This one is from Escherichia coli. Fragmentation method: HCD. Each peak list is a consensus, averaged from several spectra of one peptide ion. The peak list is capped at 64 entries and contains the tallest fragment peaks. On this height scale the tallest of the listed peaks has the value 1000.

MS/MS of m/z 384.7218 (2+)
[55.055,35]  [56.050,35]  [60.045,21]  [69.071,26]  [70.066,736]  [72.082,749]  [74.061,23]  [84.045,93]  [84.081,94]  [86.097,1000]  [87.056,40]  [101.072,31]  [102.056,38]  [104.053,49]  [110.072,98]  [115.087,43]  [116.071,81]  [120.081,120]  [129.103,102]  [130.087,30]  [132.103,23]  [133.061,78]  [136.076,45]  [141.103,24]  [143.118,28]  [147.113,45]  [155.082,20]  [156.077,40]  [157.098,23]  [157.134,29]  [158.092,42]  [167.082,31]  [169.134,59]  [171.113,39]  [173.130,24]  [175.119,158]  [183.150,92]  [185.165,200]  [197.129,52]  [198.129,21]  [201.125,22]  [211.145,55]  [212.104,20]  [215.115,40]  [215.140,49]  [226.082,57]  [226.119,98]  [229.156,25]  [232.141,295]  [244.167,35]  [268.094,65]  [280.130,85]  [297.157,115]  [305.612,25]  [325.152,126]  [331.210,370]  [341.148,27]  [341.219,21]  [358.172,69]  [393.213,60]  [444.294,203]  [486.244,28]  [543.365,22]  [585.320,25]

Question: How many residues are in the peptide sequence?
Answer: Residue count: 7.

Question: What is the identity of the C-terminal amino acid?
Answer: Arginine (R).

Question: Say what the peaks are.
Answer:
175.12	y1+ +R
232.14	y2+ +G
331.21	y3+ +V
444.29	y4+ +I
543.37	y5+ +V
226.08	b2+ +E(-18.01)N
325.15	b3+ +V
158.09	y1-NH3+
215.12	y2-NH3+
84.05	a1+
297.16	a3+
129.10	int(VG-CO)
157.10	int(VG)
72.08	Imm-V
86.10	Imm-L/I
87.06	Imm-N

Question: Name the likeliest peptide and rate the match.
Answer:
#1 E(-18.01)NVIVGR (99%)

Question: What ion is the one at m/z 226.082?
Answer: That's b2+ at m/z 226.082, in other words the first 2 residues (EN), charge 1+.

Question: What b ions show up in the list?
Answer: b2 and b3.